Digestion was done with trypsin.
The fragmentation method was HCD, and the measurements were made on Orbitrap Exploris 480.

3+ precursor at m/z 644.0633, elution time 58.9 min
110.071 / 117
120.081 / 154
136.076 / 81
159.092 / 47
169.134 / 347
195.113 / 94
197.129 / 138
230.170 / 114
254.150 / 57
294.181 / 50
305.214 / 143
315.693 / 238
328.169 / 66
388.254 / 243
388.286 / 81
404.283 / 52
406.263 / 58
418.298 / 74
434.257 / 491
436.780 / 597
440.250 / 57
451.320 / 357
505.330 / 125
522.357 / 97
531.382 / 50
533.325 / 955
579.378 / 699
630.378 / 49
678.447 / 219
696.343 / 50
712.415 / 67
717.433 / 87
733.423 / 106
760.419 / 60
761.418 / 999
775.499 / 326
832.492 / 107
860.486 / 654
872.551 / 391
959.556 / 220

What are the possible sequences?
[TMTpro]-EVPMVVVPPVGAK[TMTpro]
Match confidence: high

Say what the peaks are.
761.418  b4
533.325  b2
579.378  y3
860.486  b5
436.780  y6^2+
434.257  b1
872.551  y6
451.320  y1
169.134  internal VP-CO
775.499  y5
388.254  y5^2+
959.556  b6
678.447  y4
305.214  cleaved tag
197.129  internal VP
505.330  a2
832.492  a5
733.423  a4
522.357  y2
195.113  internal PP
328.169  internal VPM
406.263  a1
254.150  internal PVG
294.181  internal VPP
630.378  b3

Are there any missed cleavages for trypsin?
No, none.

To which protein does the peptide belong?
Ribosome-binding protein 1 (RRBP1, Q9P2E9), residues 176 to 188.